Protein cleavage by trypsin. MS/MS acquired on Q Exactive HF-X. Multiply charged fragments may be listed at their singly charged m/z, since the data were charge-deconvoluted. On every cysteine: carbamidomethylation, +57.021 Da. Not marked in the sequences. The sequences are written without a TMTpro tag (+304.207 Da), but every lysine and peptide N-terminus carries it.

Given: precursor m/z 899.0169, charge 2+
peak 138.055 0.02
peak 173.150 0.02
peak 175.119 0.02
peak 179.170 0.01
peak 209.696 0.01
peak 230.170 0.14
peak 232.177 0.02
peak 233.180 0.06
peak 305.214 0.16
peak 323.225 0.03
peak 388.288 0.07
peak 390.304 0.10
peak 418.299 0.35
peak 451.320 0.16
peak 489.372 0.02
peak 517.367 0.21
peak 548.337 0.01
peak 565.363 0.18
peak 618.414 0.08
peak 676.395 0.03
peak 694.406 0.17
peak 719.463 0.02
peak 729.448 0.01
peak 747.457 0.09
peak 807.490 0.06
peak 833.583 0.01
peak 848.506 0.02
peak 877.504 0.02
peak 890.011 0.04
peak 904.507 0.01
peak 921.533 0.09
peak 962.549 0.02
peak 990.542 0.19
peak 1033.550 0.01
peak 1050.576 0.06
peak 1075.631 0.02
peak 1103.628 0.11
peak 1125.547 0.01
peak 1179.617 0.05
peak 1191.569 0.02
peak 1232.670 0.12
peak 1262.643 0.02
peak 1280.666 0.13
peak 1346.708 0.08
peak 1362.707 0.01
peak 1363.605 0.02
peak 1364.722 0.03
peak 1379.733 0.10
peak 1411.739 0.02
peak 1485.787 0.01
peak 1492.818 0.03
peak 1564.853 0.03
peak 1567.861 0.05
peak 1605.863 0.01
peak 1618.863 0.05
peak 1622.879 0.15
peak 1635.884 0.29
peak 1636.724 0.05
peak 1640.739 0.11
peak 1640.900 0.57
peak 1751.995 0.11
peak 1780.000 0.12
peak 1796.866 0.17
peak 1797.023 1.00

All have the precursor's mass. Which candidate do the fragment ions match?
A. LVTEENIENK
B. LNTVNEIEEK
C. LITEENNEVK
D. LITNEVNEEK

A, that is, LVTEENIENK.

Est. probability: 0.99
What each peak is:
* 451.320 = y(1) +K
* 565.363 = y(2) +N
* 694.406 = y(3) +E
* 807.490 = y(4) +I
* 921.533 = y(5) +N
* 1050.576 = y(6) +E
* 1179.617 = y(7) +E
* 1280.666 = y(8) +T
* 1379.733 = y(9) +V
* 418.299 = b(1) +L
* 517.367 = b(2) +V
* 618.414 = b(3) +T
* 747.457 = b(4) +E
* 990.542 = b(6) +EN
* 1103.628 = b(7) +I
* 1232.670 = b(8) +E
* 1346.708 = b(9) +N
* 548.337 = y(2)-NH3
* 676.395 = y(3)-H2O
* 904.507 = y(5)-NH3
* 1033.550 = y(6)-NH3
* 1362.707 = y(9)-NH3
* 729.448 = b(4)-H2O
* 390.304 = a(1)
* 489.372 = a(2)
* 719.463 = a(4)
* 962.549 = a(6)
* 1075.631 = a(7)
* 890.011 = prec-H2O 2+
* 1797.023 = prec
* 305.214 = whole tag